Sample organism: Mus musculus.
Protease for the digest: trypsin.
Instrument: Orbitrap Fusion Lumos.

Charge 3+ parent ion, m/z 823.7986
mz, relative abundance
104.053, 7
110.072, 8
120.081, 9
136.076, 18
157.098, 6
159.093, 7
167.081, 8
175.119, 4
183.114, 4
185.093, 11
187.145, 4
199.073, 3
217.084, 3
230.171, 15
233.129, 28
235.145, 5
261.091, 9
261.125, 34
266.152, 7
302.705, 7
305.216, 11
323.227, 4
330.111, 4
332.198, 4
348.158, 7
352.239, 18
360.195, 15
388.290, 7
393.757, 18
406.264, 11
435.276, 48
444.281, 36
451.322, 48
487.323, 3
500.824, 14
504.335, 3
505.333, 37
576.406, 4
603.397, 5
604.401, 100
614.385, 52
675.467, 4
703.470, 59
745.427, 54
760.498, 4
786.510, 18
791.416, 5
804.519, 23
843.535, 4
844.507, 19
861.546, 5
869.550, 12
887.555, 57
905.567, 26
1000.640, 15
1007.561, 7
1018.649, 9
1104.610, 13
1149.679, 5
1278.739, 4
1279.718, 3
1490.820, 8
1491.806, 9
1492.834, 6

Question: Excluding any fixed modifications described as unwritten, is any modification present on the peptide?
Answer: Modified: yes (a TMTpro tag on the N-terminus and a TMTpro tag on K16).

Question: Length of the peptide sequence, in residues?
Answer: Residues: 16.

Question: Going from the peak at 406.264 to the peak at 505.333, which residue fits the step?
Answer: The gap comes to 99.069. The residue that fits is valine (V), residue mass 99.068.

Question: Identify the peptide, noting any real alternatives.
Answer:
- [TMTpro]-TVVVTTIMESPYVMYK[TMTpro]	0.99

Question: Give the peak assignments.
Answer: 451.322 y1, 614.385 y2, 745.427 y3, 1007.561 y5, 1104.610 y6, 406.264 b1, 505.333 b2, 604.401 b3, 703.470 b4, 804.519 b5, 905.567 b6, 1018.649 b7, 1278.739 b9, 487.323 b2-H2O, 786.510 b5-H2O, 887.555 b6-H2O, 1000.640 b7-H2O, 576.406 a3, 157.098 internal-SP-CO, 167.081 internal-SP-H2O, 185.093 internal-SP, 199.073 internal-ES-H2O, 217.084 internal-ES, 233.129 internal-PY-CO, 261.091 internal-ME, 261.125 internal-PY, 348.158 internal-SPY, 360.195 internal-PYV, 104.053 imm(M), 136.076 imm(Y), 305.216 intact tag